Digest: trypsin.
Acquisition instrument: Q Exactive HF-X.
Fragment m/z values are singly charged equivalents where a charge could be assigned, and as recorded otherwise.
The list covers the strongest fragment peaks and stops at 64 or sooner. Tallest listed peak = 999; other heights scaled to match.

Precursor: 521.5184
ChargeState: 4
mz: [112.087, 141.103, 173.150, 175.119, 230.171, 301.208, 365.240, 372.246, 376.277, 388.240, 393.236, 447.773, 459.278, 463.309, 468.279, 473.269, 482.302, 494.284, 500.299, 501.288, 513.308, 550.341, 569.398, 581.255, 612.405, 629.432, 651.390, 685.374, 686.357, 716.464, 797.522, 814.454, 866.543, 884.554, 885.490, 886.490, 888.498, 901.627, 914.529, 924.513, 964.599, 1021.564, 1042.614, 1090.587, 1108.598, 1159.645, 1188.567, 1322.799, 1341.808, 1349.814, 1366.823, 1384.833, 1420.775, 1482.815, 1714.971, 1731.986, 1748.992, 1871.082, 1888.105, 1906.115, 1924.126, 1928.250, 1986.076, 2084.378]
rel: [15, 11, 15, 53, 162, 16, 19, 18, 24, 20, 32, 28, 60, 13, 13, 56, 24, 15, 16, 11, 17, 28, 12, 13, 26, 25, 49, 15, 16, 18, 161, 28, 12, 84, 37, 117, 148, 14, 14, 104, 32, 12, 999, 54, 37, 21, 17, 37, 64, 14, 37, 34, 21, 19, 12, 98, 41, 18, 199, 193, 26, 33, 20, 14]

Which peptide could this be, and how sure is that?
[TMT6plex]-ASAPERT[Phospho]PS[Phospho]PAPK[TMT6plex]R [near certain]

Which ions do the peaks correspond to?
| m/z | ion |
|---|---|
| 112.087 | immonium R-NH3 |
| 175.119 | y1 |
| 230.171 | whole tag |
| 301.208 | b1 |
| 388.240 | b2 |
| 459.278 | b3 |
| 482.302 | y7-H3PO4²⁺ |
| 612.405 | y3-NH3 |
| 629.432 | y3 |
| 685.374 | b5 |
| 797.522 | y5 |
| 866.543 | y6-H3PO4 |
| 924.513 | b7-H3PO4 |
| 1021.564 | b8-H3PO4 |
| 1188.567 | b9-H3PO4 |

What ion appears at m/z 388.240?
You are looking at b2 at m/z 388.240, which corresponds to the first 2 residues (AS), charge 1+.